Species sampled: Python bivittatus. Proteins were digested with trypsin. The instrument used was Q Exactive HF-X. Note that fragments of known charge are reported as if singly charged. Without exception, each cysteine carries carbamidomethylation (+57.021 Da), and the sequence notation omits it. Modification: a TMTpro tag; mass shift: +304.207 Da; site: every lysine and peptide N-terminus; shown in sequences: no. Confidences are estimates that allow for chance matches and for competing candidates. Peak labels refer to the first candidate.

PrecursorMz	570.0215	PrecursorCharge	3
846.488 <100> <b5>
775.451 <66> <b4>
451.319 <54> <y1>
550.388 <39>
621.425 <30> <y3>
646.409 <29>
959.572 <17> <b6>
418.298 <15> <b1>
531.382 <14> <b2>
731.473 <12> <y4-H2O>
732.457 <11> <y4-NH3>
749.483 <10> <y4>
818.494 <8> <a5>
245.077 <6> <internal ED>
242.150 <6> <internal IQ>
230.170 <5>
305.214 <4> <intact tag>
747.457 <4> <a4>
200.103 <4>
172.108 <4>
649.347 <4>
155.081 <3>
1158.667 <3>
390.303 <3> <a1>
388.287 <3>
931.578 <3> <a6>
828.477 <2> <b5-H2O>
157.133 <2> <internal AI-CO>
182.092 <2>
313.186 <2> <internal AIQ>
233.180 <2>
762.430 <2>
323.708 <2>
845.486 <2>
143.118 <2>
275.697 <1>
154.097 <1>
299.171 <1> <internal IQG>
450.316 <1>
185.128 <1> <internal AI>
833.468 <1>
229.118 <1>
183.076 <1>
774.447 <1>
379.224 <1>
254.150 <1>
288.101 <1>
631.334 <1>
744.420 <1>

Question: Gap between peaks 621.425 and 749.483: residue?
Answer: Here the gap is 128.058, a match for glutamine (Q) with its residue mass of 128.059.

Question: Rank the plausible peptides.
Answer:
1) LLEDAIQGLK (85%)
2) LLDEAIQGLK (10%)
The order of two neighbouring residues is in doubt.